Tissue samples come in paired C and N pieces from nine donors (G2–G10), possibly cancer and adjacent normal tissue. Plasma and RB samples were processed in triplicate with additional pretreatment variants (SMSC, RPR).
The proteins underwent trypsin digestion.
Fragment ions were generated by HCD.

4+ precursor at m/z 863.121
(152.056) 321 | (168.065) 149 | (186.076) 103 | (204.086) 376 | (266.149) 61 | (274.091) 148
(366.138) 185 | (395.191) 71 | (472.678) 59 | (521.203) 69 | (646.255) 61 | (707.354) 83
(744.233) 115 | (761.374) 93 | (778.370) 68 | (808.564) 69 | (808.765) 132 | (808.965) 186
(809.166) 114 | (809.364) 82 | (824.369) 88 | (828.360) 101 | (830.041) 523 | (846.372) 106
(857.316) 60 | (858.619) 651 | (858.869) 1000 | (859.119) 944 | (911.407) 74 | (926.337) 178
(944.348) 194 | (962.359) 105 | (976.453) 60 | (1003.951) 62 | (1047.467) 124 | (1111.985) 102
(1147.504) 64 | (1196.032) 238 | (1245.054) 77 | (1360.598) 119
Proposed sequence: EQS[Phospho]HAEISPPAESGQAVEEC[Carbamidomethyl]KEEGEEKQEK 80%
Fragment annotation: 858.869 p-NH3++++, 859.119 p-NH3++++ iso1, 858.619 p-H2O++++, 830.041 y22+++, 1196.032 y21++, 944.348 b8-H2O, 1047.467 y18++, 744.233 b6-H2O, 962.359 b8, 1111.985 y19++, 911.407 y15++, 395.191 internal PPAE, 521.203 b9-H2O++, 1147.504 y20++, 1003.951 y17++, 266.149 internal PPA, 857.316 b7-H2O, 976.453 y8, 472.678 b8-H2O++